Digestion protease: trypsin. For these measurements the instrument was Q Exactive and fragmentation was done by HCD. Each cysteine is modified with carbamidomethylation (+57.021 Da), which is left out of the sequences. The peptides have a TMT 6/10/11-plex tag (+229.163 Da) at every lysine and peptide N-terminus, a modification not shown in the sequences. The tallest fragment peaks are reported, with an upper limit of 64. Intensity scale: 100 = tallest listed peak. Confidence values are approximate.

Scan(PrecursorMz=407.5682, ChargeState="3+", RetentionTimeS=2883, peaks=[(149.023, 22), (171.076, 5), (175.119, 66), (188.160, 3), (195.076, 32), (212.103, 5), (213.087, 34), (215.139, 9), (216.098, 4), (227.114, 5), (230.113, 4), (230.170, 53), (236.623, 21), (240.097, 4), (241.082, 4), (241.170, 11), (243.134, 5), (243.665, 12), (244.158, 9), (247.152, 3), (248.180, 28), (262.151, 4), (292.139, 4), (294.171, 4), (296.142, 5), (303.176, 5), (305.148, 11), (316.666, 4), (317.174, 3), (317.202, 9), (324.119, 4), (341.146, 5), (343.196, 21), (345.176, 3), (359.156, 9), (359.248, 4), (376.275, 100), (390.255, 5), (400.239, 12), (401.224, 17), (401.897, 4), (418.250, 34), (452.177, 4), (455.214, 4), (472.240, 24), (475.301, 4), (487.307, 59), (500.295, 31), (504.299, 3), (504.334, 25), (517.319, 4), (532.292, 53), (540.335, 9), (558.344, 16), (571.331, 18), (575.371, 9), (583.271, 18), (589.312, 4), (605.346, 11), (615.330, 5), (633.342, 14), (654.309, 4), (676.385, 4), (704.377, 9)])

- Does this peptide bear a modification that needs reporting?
  No, there is none to report.

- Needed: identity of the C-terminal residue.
  Residue: arginine (R).

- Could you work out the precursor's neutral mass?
  Subtract 1.00728 from the m/z and multiply the result by 3: 1219.683 Da.

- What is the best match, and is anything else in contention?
  STNTAVSRR
ID confidence: high, 98%
Other contenders: none found

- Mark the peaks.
  y1	175.119
b3	532.292
tag ion	230.170
b2	418.250
y4-NH3	500.295
y5-NH3	571.331
y3-NH3	401.224
b4	633.342
b2-H2O	400.239
a4	605.346
b5	704.377
b1	317.202
a2	390.255
b4-H2O	615.330
p-NH3+++	401.897
y4	517.319
a5	676.385
a3	504.299

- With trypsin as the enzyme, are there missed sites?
  It contains 1, located after R8.

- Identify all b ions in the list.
  b1, b2, b3, b4 and b5.

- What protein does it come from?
  Arginine and glutamate-rich protein 1 (ARGLU1, Q9NWB6), residues 60 to 68.